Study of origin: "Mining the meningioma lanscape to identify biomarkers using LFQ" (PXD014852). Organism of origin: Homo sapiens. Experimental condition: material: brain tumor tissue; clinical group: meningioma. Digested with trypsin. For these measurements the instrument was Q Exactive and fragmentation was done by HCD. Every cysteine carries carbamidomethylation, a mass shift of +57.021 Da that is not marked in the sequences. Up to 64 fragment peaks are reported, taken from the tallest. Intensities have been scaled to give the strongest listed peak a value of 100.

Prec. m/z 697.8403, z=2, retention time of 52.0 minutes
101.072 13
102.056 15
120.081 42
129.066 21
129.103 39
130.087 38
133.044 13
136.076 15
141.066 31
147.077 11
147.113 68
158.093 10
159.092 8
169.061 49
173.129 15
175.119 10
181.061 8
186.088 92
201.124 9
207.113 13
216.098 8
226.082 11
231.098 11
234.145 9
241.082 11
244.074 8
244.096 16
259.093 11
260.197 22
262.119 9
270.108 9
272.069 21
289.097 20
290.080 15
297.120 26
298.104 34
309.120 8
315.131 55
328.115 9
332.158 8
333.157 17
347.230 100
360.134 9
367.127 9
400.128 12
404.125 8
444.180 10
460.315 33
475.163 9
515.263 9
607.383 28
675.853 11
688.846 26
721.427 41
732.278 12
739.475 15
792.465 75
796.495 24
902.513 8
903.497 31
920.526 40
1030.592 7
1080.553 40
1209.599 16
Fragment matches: 147.113 y1; 260.197 y2; 347.230 y3; 460.315 y4; 607.383 y5; 721.427 y6; 792.465 y7; 920.526 y8; 1080.553 y9; 1209.599 y10; 186.088 b2; 315.131 b3; 475.163 b4; 129.103 y1-H2O; 130.087 y1-NH3; 902.513 y8-H2O; 903.497 y8-NH3; 169.061 b2-NH3; 297.120 b3-H2O; 298.104 b3-NH3; 158.093 a2; 173.129 int. IS-CO; 201.124 int. IS; 262.119 int. NF; 272.069 int. EC-H2O; 289.097 int. CQ; 290.080 int. EC; 333.157 int. ANF; 360.134 int. CQA; 404.125 int. NEC; 101.072 imm. Q; 102.056 imm. E; 120.081 imm. F; 133.044 imm. C(cam)
Best hit: ANECQANFISIK
Chance of being right: 99%
PTMs: only the fixed ones
Chemical formula: C59H95N17O20S
Calculated monoisotopic mass: 1393.6660 Da
Taxon: Homo sapiens
Peptide ends: one end was not made by the enzyme